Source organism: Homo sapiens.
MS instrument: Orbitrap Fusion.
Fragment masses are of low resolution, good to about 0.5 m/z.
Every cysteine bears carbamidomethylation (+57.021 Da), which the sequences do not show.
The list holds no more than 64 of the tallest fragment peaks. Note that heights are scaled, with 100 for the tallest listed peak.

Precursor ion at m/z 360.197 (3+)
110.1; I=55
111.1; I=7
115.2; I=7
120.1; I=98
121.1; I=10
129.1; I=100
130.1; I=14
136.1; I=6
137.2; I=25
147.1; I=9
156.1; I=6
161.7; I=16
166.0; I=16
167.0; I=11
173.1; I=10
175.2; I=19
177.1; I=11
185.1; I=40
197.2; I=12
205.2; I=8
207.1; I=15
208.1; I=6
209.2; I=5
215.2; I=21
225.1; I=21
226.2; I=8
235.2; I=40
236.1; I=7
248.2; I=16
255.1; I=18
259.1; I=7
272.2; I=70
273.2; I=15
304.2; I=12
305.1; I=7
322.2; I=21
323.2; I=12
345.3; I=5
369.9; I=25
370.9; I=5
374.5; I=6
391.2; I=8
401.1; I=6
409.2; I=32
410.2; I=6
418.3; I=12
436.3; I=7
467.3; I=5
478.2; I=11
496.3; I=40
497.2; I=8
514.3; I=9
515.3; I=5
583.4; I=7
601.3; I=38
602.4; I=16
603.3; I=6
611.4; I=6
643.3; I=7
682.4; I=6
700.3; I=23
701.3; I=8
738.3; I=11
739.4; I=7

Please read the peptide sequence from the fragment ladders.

Converting the precursor at m/z 360.197 (3+) to neutral mass gives 1077.569 Da.

The y-ion series, read from the C-terminus, with a start of 19.018 (water plus a proton):
y? 185.1: +166.1 = an unresolved gap
y? 322.2: +137.1 = H
y? 409.2: +87.0 = S
y? 496.3: +87.1 = S
y? 643.3: +147.0 = F
y? 700.3: +57.0 = G
Beyond the last y ion, up to the whole peptide (MH+): 378.3 = an unresolved gap

Stepping through the b ions from the N-terminus, beginning from a proton (1.007):
b? 436.3: +435.3 = an unresolved gap
b? 583.4: +147.1 = F

Result: <gap 378.3>GFSSH<gap 166.1>, incomplete where a mass is shown.

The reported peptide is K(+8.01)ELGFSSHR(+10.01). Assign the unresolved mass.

Gap 378.3 -> K(+8.01)EL (378.236)
Gap 166.1 -> R(+10.01) (166.109)
Peptide mass: 1077.569 Da (calculated).

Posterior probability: 99%
Peak assignments: 110.1 -> imm(H), 120.1 -> imm(F), 161.7 -> y2++, 185.1 -> y1, 205.2 -> y3++, 272.2 -> y7+++, 304.2 -> y2-H2O, 322.2 -> y2, 391.2 -> y3-H2O, 409.2 -> y3, 410.2 -> y3 isotope, 418.3 -> b4-H2O, 436.3 -> b4, 478.2 -> y4-H2O, 496.3 -> y4, 497.2 -> y4 isotope, 583.4 -> b5, 643.3 -> y5, 682.4 -> y6-H2O, 700.3 -> y6, 701.3 -> y6 isotope